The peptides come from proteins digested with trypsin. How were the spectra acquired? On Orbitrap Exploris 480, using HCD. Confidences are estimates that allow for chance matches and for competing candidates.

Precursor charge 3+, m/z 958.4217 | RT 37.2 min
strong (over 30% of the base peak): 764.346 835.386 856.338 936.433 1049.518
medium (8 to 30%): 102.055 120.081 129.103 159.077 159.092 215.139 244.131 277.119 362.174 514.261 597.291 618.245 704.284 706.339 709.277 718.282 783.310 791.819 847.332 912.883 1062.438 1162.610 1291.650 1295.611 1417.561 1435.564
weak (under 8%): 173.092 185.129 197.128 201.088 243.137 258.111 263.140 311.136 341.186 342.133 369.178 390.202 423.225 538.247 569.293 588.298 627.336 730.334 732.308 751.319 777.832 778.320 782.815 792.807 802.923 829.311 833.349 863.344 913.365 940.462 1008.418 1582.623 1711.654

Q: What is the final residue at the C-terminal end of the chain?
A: Lysine, written K.

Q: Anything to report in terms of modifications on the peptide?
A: No, nothing to report.

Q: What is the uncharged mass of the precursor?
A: Take the m/z, subtract 1.00728, multiply what remains by 3, and you get 2872.243 Da.

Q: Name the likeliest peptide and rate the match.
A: EAGAEDMKTEEDEFEIITAPEDFEK - near certain

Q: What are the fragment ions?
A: {"a1": 102.06, "Imm-F": 120.08, "y1-H2O": 129.10, "a2": 173.09, "int IT-H2O": 197.13, "b2": 201.09, "int IT": 215.14, "int EI": 243.14, "b3": 258.11, "int EF": 277.12, "b4-H2O": 311.14, "int PED": 342.13, "int FEI": 390.20, "y3": 423.23, "y4": 538.25, "int PEDFE": 618.25, "b13-H2O 2+": 709.28, "b13 2+": 718.28, "y6": 764.35, "b14-H2O 2+": 782.82, "b14-NH3 2+": 783.31, "b14 2+": 791.82, "y7": 835.39, "b15-H2O 2+": 847.33, "b15 2+": 856.34, "b16 2+": 912.88, "y8": 936.43, "y9": 1049.52, "b10": 1062.44, "y10": 1162.61, "y11": 1291.65, "b13-H2O": 1417.56, "b13": 1435.56, "b14": 1582.62, "b15": 1711.65}

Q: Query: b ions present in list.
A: b2, b3, b10, b13, b14, b15 and b16.

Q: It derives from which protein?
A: Probable transcriptional regulatory protein SAMN02745219_01919 (SAMN02745219_01919, A0A1M6H737, Desulfofundulus thermosubterraneus), residues 158 to 182.